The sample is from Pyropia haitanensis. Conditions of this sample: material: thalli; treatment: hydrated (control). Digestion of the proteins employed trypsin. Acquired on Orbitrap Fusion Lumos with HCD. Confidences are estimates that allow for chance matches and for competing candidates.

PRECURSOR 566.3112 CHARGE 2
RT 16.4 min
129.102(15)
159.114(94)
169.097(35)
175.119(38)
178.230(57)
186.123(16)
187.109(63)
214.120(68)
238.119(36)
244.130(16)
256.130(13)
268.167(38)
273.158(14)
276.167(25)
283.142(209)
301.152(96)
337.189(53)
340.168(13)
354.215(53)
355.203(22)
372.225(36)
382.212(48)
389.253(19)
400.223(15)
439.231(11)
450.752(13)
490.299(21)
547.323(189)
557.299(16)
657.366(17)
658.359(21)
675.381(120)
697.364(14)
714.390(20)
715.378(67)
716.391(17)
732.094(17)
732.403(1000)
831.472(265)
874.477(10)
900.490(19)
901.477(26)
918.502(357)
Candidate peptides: {"GGVSVGQGTLTR": 0.99}
Modified residues: none | Monoisotopic mass: 1130.6044 Da | Share of listed intensity explained: 89% | Bond coverage: 9 of 11 | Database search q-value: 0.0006
What each peak is: 159.114: internal VS-28 | 169.097: internal VS-18 | 175.119: y1 | 186.123: a3 | 187.109: internal VS | 214.120: b3 | 244.130: internal GVS | 273.158: a4 | 276.167: y2 | 283.142: b4-18 | 301.152: b4 | 372.225: y3-17 | 382.212: b5-18 | 389.253: y3 | 400.223: b5 | 439.231: b6-18 | 450.752: y9-18^2+ | 490.299: y4 | 547.323: y5 | 657.366: y6-18 | 658.359: y6-17 | 675.381: y6 | 714.390: y7-18 | 715.378: y7-17 | 732.403: y7 | 831.472: y8 | 900.490: y9-18 | 901.477: y9-17 | 918.502: y9